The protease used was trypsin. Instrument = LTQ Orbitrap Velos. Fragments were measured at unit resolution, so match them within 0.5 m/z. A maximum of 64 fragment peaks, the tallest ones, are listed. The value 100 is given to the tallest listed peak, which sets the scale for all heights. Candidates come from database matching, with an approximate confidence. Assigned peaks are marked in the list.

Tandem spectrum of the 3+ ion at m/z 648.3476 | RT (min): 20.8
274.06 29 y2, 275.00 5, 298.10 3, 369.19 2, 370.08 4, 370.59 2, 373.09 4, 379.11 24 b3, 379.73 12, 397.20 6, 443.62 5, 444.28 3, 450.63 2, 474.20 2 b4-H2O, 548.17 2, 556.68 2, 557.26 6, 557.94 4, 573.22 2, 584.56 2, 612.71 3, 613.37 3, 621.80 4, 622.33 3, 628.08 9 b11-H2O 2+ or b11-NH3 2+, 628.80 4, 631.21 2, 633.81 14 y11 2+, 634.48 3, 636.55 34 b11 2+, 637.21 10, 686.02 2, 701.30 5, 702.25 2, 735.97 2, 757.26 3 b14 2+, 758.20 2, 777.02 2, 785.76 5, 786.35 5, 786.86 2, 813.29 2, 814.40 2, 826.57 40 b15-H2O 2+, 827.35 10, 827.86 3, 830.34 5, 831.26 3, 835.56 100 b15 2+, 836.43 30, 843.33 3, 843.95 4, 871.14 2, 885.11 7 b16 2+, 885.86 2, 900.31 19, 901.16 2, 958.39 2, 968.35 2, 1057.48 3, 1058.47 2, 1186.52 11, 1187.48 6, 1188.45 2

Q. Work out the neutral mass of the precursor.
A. That works out to 1942.021 Da: (m/z − 1.00728) × 3.

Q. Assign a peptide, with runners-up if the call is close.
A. LQHLANDGYM(+15.99)LLAGRVR
Reliability: 85%

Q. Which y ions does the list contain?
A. y2 and y11.

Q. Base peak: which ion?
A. The peak at m/z 835.56 is assigned to b15 2+, which represents the first 15 residues (LQHLANDGYMLLAGR), charge 2+.